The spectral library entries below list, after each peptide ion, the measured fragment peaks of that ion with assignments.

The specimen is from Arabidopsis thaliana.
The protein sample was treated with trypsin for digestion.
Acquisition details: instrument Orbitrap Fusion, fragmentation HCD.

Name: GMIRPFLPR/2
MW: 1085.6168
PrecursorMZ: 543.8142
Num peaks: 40
86.097 29 Imm-L/I
88.040 13
104.054 7 Imm-M
112.088 6 Imm-R-NH3
113.072 6
115.088 6
120.082 50 Imm-F
130.067 19
136.077 35
157.136 10
159.094 11
161.076 9 a(2)
175.089 12
175.121 26 y(1)
181.633 7
189.072 6 b(2)
217.100 19
234.127 100
253.170 8
255.148 15 y(2)-NH3
262.122 15
283.148 7
304.166 60
366.152 6
419.196 10
425.189 10
458.262 11 b(4)
535.310 7 precursor-NH3++
605.276 10
629.387 44 y(5)
662.300 81
702.388 8 b(6)
768.465 11 y(6)-NH3
787.475 14 a(7)
815.472 16 b(7)
825.366 91
881.555 9 y(7)-NH3
903.485 7
930.541 8
982.423 21
Confidence in the match: confident, 98%

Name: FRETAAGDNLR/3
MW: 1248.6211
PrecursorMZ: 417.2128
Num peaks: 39
87.055 6 Imm-N
88.487 4
101.071 8
115.086 6
117.912 6
120.080 24 Imm-F
129.102 15
147.113 11
158.092 7 y(1)-NH3
169.097 8
175.118 34 y(1)
181.628 33
187.107 51
197.127 19
217.709 8
286.138 10
287.152 14 b(2)-NH3
288.206 10 y(2)
385.218 12 y(3)-NH3
402.247 39 y(3)
433.221 10 b(3)
457.400 9
516.255 13 b(4)-H2O
517.268 16 y(4)
533.278 11
534.268 27 b(4)
557.271 12 y(5)-NH3
561.280 13
574.294 100 y(5)
577.310 44 a(5)
605.305 47 b(5)
618.308 11
619.317 22
645.335 32 y(6)
646.349 9
648.350 15
649.309 12
720.333 19
1029.013 10
Confidence in the match: confident, 99%

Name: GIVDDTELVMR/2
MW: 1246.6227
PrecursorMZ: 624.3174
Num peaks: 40
108.714 3
120.080 6
129.102 4
136.075 3
143.117 65 a(2)
169.097 4
169.133 5
171.112 33 b(2)
175.118 9 y(1)
181.635 8
183.149 3
187.107 6 internal VD-CO
197.127 4
211.144 4
215.102 8 internal VD
225.160 4
226.156 4
244.165 7
270.181 8 b(3)
306.159 10 y(2)
310.213 4
330.130 6 internal VDD
405.229 11 y(3)
407.264 4
488.129 3
518.312 18 y(4)
593.183 3
593.674 4
647.354 15 y(5)
673.310 3
748.402 35 y(6)
754.379 5
838.192 4
845.421 5 y(7)-H2O
863.427 50 y(7)
954.447 3
960.446 8 y(8)-H2O
978.455 100 y(8)
1059.513 3 y(9)-H2O
1077.524 56 y(9)
Confidence in the match: confident, 99%

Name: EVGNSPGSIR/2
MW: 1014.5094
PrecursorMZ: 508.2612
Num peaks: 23
110.071 7
137.166 8
151.155 7
172.071 13 internal GN
175.119 16 y(1)
181.626 22
183.112 34
185.788 8
201.123 83 a(2)
211.107 16 b(2)-H2O
229.119 10 b(2)
265.158 16 y(5)++
288.204 10 y(2)
299.668 13 y(6)-H2O++
311.135 10
337.150 18
432.254 14 y(4)
469.203 13 b(5)-H2O
529.310 84 y(5)
616.341 52 y(6)
730.383 12 y(7)
770.380 15 y(8)-NH3
787.406 100 y(8)
Confidence in the match: confident, 99%

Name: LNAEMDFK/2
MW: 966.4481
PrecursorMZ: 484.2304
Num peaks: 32
84.081 10 Imm-K-NH3
86.096 100 Imm-L/I
101.729 7
120.081 21 Imm-F
126.682 7
129.102 13 y(1)-H2O
139.080 7
143.591 8
147.112 14 y(1)
150.942 9
174.007 9
181.620 15
181.638 16
183.113 26
186.089 10 internal NA
194.081 7
200.139 11 a(2)
228.134 23 b(2)
254.150 9
264.283 8
294.181 49 y(2)
315.130 10 internal NAE
409.207 17 y(3)
526.426 8
527.351 7
527.759 9
540.251 27 y(4)
609.339 10
669.287 12 y(5)
740.337 41 y(6)
837.349 17 y(7)-NH3
854.368 34 y(7)
Confidence in the match: confident, 99%